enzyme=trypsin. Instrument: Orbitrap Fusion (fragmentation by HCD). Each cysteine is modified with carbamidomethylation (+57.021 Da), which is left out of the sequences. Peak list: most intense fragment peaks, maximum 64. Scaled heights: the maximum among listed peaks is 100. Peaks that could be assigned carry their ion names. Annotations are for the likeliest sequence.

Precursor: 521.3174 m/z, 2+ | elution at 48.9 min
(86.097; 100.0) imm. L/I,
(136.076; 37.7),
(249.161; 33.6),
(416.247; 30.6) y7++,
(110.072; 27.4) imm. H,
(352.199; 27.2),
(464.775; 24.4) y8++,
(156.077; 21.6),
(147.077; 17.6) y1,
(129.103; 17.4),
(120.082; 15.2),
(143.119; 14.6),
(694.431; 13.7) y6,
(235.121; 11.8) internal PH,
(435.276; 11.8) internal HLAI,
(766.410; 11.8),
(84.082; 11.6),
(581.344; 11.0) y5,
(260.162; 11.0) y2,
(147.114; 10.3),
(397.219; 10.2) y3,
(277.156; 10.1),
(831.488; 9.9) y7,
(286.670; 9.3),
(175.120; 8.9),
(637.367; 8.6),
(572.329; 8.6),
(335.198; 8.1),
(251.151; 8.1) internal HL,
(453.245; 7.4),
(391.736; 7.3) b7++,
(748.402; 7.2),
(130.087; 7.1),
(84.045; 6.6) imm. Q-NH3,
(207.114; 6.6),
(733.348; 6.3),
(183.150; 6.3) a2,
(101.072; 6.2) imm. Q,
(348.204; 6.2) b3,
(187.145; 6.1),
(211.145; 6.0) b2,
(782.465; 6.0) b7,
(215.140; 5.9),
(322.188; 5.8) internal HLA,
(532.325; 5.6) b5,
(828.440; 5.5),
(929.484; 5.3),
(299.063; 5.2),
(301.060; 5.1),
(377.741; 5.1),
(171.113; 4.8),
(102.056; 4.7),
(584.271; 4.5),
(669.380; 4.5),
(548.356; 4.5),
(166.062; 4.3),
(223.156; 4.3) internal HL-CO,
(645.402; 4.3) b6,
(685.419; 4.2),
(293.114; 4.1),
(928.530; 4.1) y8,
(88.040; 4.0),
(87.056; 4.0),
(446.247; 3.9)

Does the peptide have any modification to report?
No, none.

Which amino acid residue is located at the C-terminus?
Q, that is, glutamine.

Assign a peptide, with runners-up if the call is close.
{"IPHLAIHLQ": "99%"}

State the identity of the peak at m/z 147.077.
m/z 147.077 is identified as y1, representing the last residue (Q), charge 1+.

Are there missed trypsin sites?
Count: 0.

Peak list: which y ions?
y1, y2, y3, y5, y6, y7 and y8.